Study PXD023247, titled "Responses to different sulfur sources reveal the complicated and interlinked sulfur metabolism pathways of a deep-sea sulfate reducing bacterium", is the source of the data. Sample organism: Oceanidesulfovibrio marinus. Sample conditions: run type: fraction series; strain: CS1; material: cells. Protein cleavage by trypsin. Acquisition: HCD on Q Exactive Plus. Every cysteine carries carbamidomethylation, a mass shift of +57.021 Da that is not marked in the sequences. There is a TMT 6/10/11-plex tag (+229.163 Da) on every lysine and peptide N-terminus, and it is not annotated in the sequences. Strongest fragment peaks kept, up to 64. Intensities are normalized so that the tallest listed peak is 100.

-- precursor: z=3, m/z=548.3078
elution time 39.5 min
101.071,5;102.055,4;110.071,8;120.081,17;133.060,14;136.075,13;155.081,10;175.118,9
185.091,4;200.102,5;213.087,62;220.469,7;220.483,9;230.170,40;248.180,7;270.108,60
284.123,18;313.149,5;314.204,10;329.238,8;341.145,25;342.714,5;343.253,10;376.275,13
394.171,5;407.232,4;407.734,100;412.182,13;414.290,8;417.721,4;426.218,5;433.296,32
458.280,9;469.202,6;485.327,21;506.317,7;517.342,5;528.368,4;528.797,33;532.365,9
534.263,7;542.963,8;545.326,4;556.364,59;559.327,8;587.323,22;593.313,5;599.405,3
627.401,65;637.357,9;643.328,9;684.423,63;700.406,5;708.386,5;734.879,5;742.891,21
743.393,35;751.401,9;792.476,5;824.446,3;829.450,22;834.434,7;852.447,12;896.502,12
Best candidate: VEELEPYVGK with a sodium ion in place of a proton (+21.982 Da); the site is not settled (prob. 90%)
Precursor neutral mass: 1641.902 Da
Fragment assignments:
Imm-E 102.055
Imm-Y 136.075
intact tag 230.170
b1 329.238
y1 376.275
y2 433.296
b2 458.280
y7^2 528.797
y3 532.365
a3 559.327
b3 587.323
y8^2 593.313
b4 700.406
y5 792.476